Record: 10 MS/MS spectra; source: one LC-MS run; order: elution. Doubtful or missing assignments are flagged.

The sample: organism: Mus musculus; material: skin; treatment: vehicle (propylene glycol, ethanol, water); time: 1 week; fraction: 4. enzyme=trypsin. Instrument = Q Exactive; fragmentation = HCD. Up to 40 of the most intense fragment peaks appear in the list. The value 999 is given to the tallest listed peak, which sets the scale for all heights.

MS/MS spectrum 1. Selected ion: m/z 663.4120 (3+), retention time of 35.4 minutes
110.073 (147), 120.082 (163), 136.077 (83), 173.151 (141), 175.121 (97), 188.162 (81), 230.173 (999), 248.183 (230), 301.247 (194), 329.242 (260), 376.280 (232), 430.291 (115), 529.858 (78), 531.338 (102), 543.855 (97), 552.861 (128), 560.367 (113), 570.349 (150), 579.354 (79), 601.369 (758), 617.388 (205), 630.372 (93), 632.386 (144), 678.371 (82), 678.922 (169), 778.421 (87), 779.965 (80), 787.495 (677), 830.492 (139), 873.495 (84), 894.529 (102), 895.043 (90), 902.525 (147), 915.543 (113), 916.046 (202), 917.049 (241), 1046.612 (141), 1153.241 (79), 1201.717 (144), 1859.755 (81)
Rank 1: (tmt)-VTTTPK(tmt)N(deam)GLGPSK(tmt)
Probability correct: 0.99
Mods: a TMT 6/10/11-plex tag on the N-terminus, a TMT 6/10/11-plex tag on K6, deamidation on N7 and a TMT 6/10/11-plex tag on K13; Formula: C80[13C]12H157N18[15N]3O26; Mass error: +11.0 ppm; Protein match: Fibronectin (Fn1, P11276); Order not shown by the fragments: P5-K6, G8-L9, P11-S12
Ion assignments:
mz,ion
230.173,cleaved tag
301.247,a1+
329.242,b1+
376.280,y1+
430.291,b2+
531.338,b3+
543.855,b6++
560.367,y3+
570.349,internal PK(tmt)N(deam)
601.369,b7++
617.388,y4+
632.386,b4+
678.922,y9++
779.965,y11++
787.495,y6+
830.492,y12++
902.525,y7+

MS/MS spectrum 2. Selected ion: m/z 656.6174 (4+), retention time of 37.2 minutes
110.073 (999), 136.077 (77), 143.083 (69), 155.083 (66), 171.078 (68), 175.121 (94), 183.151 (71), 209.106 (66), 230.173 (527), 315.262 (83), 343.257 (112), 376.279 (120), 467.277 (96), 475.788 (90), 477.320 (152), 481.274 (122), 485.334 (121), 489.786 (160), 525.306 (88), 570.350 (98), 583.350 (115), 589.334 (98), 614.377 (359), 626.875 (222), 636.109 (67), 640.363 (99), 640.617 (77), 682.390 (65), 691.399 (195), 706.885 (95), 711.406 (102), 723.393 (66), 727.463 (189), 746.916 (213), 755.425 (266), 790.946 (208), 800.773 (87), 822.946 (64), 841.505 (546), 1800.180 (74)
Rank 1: (tmt)-LAAELNHAQESM(ox)EGYK(tmt)K(tmt) isolated at M+1
Probability correct: 0.99
Mods: a TMT 6/10/11-plex tag on the N-terminus, oxidation on M12, a TMT 6/10/11-plex tag on K16 and a TMT 6/10/11-plex tag on K17; Formula: C106[13C]12H191N26[15N]3O35S; Order not shown by the fragments: E10-E13, G14-K16
Ion assignments:
mz,ion
110.073,H immonium
136.077,Y immonium
143.083,internal AA
209.106,internal HA
230.173,cleaved tag
315.262,a1+
343.257,b1+
376.279,y1+
477.320,y4++
481.274,b7-NH3++
485.334,b3+
489.786,b7++
525.306,b8++
589.334,b9++
614.377,b4+
640.363,precursor-CH4SO++++
640.617,precursor-CH4SO++++ 13C
691.399,y8-CH4SO++
723.393,y8++
727.463,b5+
790.946,y10-CH4SO++
822.946,y10++
841.505,b6+

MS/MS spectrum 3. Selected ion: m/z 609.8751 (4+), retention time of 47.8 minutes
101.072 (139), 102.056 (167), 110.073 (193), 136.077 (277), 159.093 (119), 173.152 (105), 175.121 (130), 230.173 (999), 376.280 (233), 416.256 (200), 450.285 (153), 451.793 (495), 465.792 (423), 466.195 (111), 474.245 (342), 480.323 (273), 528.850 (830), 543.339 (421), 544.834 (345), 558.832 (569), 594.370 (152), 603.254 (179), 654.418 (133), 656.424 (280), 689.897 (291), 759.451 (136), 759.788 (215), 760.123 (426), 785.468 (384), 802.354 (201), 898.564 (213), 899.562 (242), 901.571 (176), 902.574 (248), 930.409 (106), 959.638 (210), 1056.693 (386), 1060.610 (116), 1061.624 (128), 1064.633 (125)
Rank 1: (tmt)-EDK(tmt)VWVYPPEK(tmt)K(tmt) isolated at M+2
Probability correct: 0.99
Mods: a TMT 6/10/11-plex tag on the N-terminus, a TMT 6/10/11-plex tag on K3, a TMT 6/10/11-plex tag on K11 and a TMT 6/10/11-plex tag on K12; Formula: C104[13C]16H188N20[15N]4O28; Order not shown by the fragments: E1-D2, V6-Y7, P9-K11
Ion assignments:
mz,ion
102.056,E immonium
136.077,Y immonium
159.093,W immonium
230.173,cleaved tag
376.280,y1+
416.256,b3++
465.792,b4++
474.245,b2+
480.323,y4++
528.850,y5++
558.832,b5++
654.418,y10+++
689.897,b7++
959.638,y4+
1056.693,y5+

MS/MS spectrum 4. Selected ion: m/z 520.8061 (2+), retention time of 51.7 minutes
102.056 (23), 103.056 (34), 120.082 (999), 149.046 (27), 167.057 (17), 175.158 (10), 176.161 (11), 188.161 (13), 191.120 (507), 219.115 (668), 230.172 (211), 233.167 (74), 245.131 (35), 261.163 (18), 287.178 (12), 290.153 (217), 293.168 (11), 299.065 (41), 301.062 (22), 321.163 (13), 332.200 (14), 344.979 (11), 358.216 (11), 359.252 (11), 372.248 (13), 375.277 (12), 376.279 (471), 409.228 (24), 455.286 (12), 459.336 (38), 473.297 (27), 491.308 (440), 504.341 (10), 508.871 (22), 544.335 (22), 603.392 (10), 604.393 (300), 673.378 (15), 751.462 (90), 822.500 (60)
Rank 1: FAAFIDK(tmt)
Probability correct: 0.99
Mods: a TMT 6/10/11-plex tag on K7; Formula: C48[13C]4H78N9[15N]O12; Mass error: +6.8 ppm; Order not shown by the fragments: F1-A2
Ion assignments:
mz,ion
120.082,F immonium
191.120,a2+
219.115,b2+
230.172,cleaved tag
233.167,internal FI-CO
261.163,internal FI
290.153,b3+
332.200,internal AFI
359.252,y1-NH3+
376.279,y1+
473.297,y2-H2O+
491.308,y2+
604.393,y3+
751.462,y4+
822.500,y5+

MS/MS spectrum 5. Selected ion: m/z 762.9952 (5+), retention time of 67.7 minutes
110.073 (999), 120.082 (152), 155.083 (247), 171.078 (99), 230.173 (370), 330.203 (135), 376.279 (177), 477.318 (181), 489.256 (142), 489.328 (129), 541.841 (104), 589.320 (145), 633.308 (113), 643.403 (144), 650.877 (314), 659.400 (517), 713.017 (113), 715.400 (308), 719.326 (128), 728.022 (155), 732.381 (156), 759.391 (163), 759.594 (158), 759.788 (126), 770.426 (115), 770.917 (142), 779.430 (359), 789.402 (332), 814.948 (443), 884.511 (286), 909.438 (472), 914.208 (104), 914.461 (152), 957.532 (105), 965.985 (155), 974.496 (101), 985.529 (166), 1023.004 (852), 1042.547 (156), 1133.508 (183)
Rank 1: (tmt)-EAEC(cam)VEADSGRLAAELNHAQESMEGYK(tmt)K(tmt) isolated at M+1
Probability correct: 0.90
Mods: a TMT 6/10/11-plex tag on the N-terminus, carbamidomethylation on C4, a TMT 6/10/11-plex tag on K27 and a TMT 6/10/11-plex tag on K28; Formula: C152[13C]12H264N41[15N]3O55S2; Order not shown by the fragments: E1-C4, V5-D8, S9-E15, S22-M23, G25-K27
Ion assignments:
mz,ion
110.073,H immonium
230.173,cleaved tag
376.279,y1+
477.318,y4++
541.841,y5++
589.320,y11+++
650.877,y7++
715.400,y8++
719.326,b4+
728.022,b18+++
759.391,precursor-NH3^5
759.594,precursor-NH3^5 13C
759.788,precursor-NH3^5 13C2
770.426,y9-H2O++
770.917,y9-NH3++
779.430,y9++
814.948,y10++
909.438,b15++
965.985,b16++
1023.004,b17++
1133.508,b8+

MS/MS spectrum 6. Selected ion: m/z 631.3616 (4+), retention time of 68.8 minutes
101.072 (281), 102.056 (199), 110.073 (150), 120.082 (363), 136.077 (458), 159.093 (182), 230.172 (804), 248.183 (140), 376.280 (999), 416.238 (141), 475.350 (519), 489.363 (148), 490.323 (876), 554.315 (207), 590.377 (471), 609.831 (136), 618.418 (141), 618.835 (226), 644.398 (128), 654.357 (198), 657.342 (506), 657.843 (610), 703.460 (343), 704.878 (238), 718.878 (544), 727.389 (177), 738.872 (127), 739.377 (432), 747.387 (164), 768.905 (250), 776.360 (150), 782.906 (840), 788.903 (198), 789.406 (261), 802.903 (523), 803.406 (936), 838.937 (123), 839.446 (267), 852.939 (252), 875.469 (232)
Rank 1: (tmt)-ADLERQNQEYQVLLDVK(tmt) isolated at M+3
Probability correct: 0.99
Mods: a TMT 6/10/11-plex tag on the N-terminus and a TMT 6/10/11-plex tag on K17; Formula: C105[13C]8H185N27[15N]2O35; Order not shown by the fragments: A1-D2, L3-E9, V12-L13
Ion assignments:
mz,ion
101.072,Q immonium
102.056,E immonium
136.077,Y immonium
230.172,cleaved tag
376.280,y1+
416.238,b2+
475.350,y2+
590.377,y3+
657.342,b9++
657.843,b9++ 13C
703.460,y4+
738.872,b10++
739.377,b10++ 13C
802.903,b11++
803.406,b11++ 13C

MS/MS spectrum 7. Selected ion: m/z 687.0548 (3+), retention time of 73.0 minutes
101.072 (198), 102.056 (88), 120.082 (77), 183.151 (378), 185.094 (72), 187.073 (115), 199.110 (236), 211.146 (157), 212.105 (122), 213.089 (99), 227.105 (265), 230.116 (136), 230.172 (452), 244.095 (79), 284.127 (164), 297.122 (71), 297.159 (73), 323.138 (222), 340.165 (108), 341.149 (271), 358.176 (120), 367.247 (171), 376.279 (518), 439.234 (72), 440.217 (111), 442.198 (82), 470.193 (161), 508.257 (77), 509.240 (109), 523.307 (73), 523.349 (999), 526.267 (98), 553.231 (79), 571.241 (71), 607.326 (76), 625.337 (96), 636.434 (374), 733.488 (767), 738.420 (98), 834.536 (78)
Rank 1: QTQVSVLPEGGETPLFK(tmt)
Probability correct: 0.90
Mods: a TMT 6/10/11-plex tag on K17; Formula: C90[13C]4H152N21[15N]O29; Mass error: +10.9 ppm; Order not shown by the fragments: Q1-T2, V4-E12
Ion assignments:
mz,ion
101.072,a1+
102.056,E immonium
120.082,F immonium
183.151,internal LP-CO
187.073,internal EG
199.110,internal TP
211.146,internal LP
212.105,b2-H2O+
213.089,b2-NH3+
227.105,internal PE
230.116,b2+
230.172,cleaved tag
244.095,internal EGG
284.127,internal PEG
340.165,b3-H2O+
341.149,b3-NH3+
358.176,b3+
367.247,y4++
376.279,y1+
439.234,b4-H2O+
440.217,b4-NH3+
470.193,internal PEGGE
523.349,y2+
526.267,b5-H2O+
571.241,internal PEGGET
625.337,b6-H2O+
636.434,y3+
733.488,y4+
738.420,b7-H2O+
834.536,y5+

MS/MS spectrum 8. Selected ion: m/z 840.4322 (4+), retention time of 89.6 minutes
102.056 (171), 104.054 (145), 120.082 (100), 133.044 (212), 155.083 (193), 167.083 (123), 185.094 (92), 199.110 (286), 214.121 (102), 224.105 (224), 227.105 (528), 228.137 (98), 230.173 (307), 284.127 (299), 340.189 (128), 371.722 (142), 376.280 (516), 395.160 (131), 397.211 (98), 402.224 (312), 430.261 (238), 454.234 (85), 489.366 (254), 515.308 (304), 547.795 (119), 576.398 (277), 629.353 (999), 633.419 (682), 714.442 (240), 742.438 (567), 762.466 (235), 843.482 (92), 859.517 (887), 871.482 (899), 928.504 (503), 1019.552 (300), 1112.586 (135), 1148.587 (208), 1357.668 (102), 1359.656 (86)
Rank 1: (tmt)-GDINIEGPSMNIEGPELNVEC(cam)PEGSLK(tmt) isolated at M+2
Probability correct: 0.80
Alternatives: (tmt)-GDINIEGPSMNIEGPELN(deam)VEC(cam)PEGSLK(tmt) isolated at M+1 0.15
Protein match: AHNAK nucleoprotein (Ahnak, E9Q616)
Ion assignments for the leading candidate:
mz,ion
102.056,E immonium
104.054,M immonium
133.044,C(cam) immonium
155.083,internal GP
167.083,internal PS-H2O
185.094,internal PS
199.110,internal PE-CO
214.121,internal NV
227.105,internal PE
228.137,internal IN
230.173,cleaved tag
284.127,internal EGP
340.189,internal PEL
376.280,y1+
397.211,internal IEGP
402.224,b2+
430.261,y6++
454.234,internal PELN
489.366,y2+
515.308,b3+
576.398,y3+
629.353,b4+
633.419,y4+
714.442,a5+
742.438,b5+
762.466,y5+
843.482,a6+
859.517,y6+
871.482,b6+
928.504,b7+
1019.552,y7+
1112.586,b9+
1148.587,y8+
1357.668,b11+

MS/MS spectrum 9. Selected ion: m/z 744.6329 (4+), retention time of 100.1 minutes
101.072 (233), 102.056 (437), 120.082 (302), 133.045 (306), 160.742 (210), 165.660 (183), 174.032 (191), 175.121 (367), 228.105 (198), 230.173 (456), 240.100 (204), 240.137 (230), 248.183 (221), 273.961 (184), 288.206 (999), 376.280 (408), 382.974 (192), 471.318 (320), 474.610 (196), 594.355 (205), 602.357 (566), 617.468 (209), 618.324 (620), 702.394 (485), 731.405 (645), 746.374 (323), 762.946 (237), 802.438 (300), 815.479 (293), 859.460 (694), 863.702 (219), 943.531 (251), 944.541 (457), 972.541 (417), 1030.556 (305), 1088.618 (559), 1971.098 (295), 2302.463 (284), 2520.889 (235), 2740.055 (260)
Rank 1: (tmt)-LQMEAGLC(cam)EEQLNQADALLQSDIR isolated at M+1
Probability correct: 0.85
Mods: a TMT 6/10/11-plex tag on the N-terminus and carbamidomethylation on C8; Formula: C121[13C]4H209N34[15N]O44S2; Protein match: Plectin (Plec, Q9QXS1); Order not shown by the fragments: L1-Q2, C8-A15, D16-L19, Q20-D22
Ion assignments:
mz,ion
101.072,Q immonium
102.056,E immonium
133.045,C(cam) immonium
175.121,y1+
230.173,cleaved tag
288.206,y2+
471.318,b2+
602.357,b3+
618.324,y5+
731.405,b4+
802.438,b5+
859.460,b6+
972.541,b7+
1030.556,y9+

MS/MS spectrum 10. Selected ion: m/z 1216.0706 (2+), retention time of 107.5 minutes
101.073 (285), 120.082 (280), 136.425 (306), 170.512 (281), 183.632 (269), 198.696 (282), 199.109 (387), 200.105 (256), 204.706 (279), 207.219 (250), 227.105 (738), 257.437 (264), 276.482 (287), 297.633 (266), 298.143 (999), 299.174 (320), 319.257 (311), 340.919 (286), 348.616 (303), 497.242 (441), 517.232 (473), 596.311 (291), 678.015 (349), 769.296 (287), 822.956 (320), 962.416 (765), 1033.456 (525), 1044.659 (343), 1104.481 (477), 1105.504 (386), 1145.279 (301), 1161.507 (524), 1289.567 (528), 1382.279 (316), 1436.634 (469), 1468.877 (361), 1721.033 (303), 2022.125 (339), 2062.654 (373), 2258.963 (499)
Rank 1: (tmt)-LC(cam)GGDDDAAGQFFPEAAQVAY
Probability correct: 0.85
Mods: a TMT 6/10/11-plex tag on the N-terminus and carbamidomethylation on C2; Formula: C104[13C]4H156N25[15N]O36S; Mass error: +10.9 ppm; Order not shown by the fragments: L1-D7, F13-Y21
Ion assignments:
mz,ion
101.073,Q immonium
120.082,F immonium
200.105,internal AAG
298.143,internal PEA
299.174,internal AQV
962.416,b7+
1033.456,b8+
1104.481,b9+
1161.507,b10+
1289.567,b11+
1436.634,b12+